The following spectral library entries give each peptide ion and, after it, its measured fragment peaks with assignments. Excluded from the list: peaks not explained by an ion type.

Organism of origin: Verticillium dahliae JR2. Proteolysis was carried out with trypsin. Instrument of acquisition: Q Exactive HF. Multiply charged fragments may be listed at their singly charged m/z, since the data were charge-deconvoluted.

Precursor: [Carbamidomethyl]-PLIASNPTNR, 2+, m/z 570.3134
86.097, 0.16 [L/I immonium]
127.087, 1.00 [a1]
155.081, 0.01 [b1]
158.093, 0.01 [y1-NH3]
175.119, 0.06 [y1]
240.170, 0.56 [a2]
268.166, 0.41 [b2]
381.249, 0.07 [b3]
470.235, 0.04 [y4-NH3]
487.263, 0.05 [y4]
601.303, 0.03 [y5]
688.339, 0.11 [y6]
759.376, 0.29 [y7]
855.436, 0.01 [y8-NH3]
872.458, 0.48 [y8]
985.544, 0.07 [y9]
ID confidence: good

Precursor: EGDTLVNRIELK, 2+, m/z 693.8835
102.056, 0.14 [a1]
129.102, 0.85 [y1-H2O]
130.087, 0.46 [y1-NH3]
147.113, 0.74 [y1]
169.061, 0.13 [b2-H2O]
187.144, 0.14 [internal-TL-CO]
213.160, 0.12 [internal-LV]
215.139, 0.17 [internal-TL]
242.187, 0.13 [y2-H2O]
260.197, 0.87 [y2]
284.088, 0.22 [b3-H2O]
302.098, 0.12 [b3]
371.230, 0.16 [y3-H2O]
385.135, 0.40 [b4-H2O]
403.147, 0.13 [b4]
498.221, 0.16 [b5-H2O]
513.281, 0.10 [internal-NRIE]
516.233, 0.12 [b5]
755.446, 0.10 [y6-NH3]
772.469, 0.51 [y6]
854.519, 0.09 [y7-NH3]
871.537, 0.72 [y7]
885.439, 0.10 [b8]
984.616, 0.27 [y8]
998.524, 0.14 [b9]
1085.668, 0.37 [y9]
1109.552, 0.21 [b10-H2O]
1127.567, 0.58 [b10]
1240.665, 0.15 [b11]
1386.766, 1.00 [prec]
ID confidence: firm

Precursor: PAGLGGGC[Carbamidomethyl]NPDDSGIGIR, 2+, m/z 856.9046
141.102, 0.34 [a2]
169.098, 0.21 [b2]
175.118, 0.27 [y1]
226.118, 0.81 [b3]
345.226, 0.12 [y3]
602.360, 0.38 [y6]
717.386, 0.29 [y7]
929.468, 1.00 [y9]
1043.512, 0.07 [y10]
1374.594, 0.34 [y14]
ID confidence: firm

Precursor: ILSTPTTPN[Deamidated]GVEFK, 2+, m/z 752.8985
129.102, 0.07 [y1-H2O]
147.112, 0.06 [y1]
171.113, 0.06 [internal-TP-CO]
181.098, 0.06 [internal-TP-H2O]
199.109, 0.06 [internal-TP]
199.181, 1.00 [a2]
227.176, 0.68 [b2]
294.180, 0.07 [y2]
296.197, 0.28 [b3-H2O]
314.210, 0.05 [b3]
397.247, 0.10 [b4-H2O]
579.310, 0.37 [y5]
694.341, 0.09 [y6]
773.382, 0.05 [y7-H2O]
791.395, 0.73 [y7]
993.477, 0.05 [y9]
1090.548, 0.54 [y10]
1278.617, 0.22 [y12]
ID confidence: firm